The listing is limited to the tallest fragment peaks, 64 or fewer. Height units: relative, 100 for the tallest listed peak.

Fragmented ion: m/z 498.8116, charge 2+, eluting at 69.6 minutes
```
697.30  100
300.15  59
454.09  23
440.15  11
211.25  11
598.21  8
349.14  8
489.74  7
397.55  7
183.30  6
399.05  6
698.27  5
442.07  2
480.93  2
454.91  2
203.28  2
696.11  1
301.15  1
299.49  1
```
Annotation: y3 = 300.15 | b4 2+ = 349.14 | b5 2+ = 397.55 | y4 = 399.05 | b6 2+ = 454.09 | precursor-H2O 2+ = 489.74 | b3 = 598.21 | b4 = 697.30 | b4 isotope = 698.27
Match: [TMTpro]-HGVVPLA
ID confidence: secure, 99%
Alternatives: none
Formula: C40[13C]7H78N10[15N]2O11
Theoretical neutral mass: 995.6089 Da
Mass error: -0.2 ppm
Explained intensity: 85%
Cleavages seen: 4 of 6
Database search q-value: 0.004
Protein match: Large ribosomal subunit protein eL21 (RPL21, P46778)
Specificity: one end was not made by the enzyme

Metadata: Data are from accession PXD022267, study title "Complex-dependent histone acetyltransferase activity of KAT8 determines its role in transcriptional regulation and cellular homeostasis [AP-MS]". The sample derives from Homo sapiens. Experimental condition: strain: THP-1; material: cells, anti-FLAG immunoprecipitate; treatment: anti-FLAG pull-down; mixed bait: parental, FLAG-KANSL2, FLAG-KANSL3, FLAG-KAT8. Digestion was done with trypsin. Note that the data were acquired on Orbitrap Fusion Lumos with CID fragmentation. MS2 resolution: low (0.5 m/z tolerance).